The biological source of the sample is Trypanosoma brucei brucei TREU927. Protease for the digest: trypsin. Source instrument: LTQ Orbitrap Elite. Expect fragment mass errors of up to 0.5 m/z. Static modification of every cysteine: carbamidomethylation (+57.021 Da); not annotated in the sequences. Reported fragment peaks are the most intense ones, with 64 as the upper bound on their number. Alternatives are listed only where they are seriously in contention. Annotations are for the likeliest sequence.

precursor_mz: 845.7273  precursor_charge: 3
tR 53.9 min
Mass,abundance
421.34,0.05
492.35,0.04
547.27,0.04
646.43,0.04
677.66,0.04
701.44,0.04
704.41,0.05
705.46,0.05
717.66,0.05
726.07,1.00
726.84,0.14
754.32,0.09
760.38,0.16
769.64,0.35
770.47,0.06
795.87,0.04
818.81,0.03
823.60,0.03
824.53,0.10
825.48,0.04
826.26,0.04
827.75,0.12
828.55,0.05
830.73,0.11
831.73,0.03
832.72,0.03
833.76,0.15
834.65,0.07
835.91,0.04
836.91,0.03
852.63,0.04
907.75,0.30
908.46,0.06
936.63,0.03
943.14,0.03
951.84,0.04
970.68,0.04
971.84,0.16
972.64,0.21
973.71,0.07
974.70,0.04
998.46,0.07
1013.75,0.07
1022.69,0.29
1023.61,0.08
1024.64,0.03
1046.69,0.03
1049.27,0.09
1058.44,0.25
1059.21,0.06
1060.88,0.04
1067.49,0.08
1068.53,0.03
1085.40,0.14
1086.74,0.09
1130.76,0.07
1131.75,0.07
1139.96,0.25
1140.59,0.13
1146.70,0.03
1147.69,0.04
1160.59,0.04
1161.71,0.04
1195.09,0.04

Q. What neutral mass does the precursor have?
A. Neutral mass: 2534.160 Da; formula: (m/z − 1.00728) × 3.

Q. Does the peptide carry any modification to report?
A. No.

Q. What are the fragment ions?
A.
547.27 y5
646.43 y6
726.07 y13++
769.64 y14++
907.75 y16++
971.84 y17++
1022.69 y18++
1058.44 y19++
1139.96 y20++
998.46 b8
1085.40 b9
1049.27 y19-H2O++
1067.49 b9-H2O
760.38 y20+++ or y14-H2O++
1068.53 b9-H2O iso1

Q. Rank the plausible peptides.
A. AWYATEEFSPPSWHTVVGNSNR
Probability: 99%

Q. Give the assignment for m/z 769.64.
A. m/z 769.64, ion y14++, the last 14 residues (SPPSWHTVVGNSNR), charge 2+.

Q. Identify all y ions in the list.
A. y5, y6, y13, y14, y16, y17, y18, y19 and y20.

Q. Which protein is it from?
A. Methyltransferase domain-containing protein (Tb10.70.5080, Q38BY6), residues 288 to 309.